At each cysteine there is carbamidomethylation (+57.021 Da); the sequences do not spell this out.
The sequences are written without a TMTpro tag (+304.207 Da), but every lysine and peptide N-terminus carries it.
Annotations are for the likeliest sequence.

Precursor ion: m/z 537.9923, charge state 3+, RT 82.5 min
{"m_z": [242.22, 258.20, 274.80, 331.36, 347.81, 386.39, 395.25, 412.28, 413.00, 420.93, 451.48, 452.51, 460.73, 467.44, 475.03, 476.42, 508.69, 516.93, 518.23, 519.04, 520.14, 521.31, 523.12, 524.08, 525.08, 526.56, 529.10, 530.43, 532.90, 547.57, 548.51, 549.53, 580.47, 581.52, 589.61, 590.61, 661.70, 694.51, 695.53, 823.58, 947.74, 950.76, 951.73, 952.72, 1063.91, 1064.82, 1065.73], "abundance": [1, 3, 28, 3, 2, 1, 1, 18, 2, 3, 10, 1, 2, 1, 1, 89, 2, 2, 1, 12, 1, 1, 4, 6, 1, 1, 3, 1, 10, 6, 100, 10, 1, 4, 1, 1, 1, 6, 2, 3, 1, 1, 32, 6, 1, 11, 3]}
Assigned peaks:
274.80	y2(2+)
331.36	y3(2+)
347.81	b3(2+)
412.28	b4(2+)
451.48	y1
452.51	y1 13C
476.42	b5(2+)
524.08	b6-H2O(2+)
532.90	b6(2+)
548.51	y2
549.53	y2 13C
694.51	b3
695.53	b3 13C
823.58	b4
951.73	b5
952.72	b5 13C
1064.82	b6
1065.73	b6 13C
Candidate: EFLEQLPK
Chance of being right: 99%
Chemical formula: C63[13C]14H124N12[15N]4O20
Monoisotopic mass: 1610.9529 Da
Neutral mass: 1610.955 Da

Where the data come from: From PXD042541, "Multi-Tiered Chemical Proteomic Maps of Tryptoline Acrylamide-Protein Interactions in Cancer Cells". Sampled organism(s): Homo sapiens. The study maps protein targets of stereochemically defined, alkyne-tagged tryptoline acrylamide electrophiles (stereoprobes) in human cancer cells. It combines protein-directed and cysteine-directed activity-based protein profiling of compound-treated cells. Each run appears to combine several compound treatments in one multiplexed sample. Protein digestion was performed with trypsin. For these spectra the fragmentation method was CID. Fragment m/z values are accurate only to about 0.5.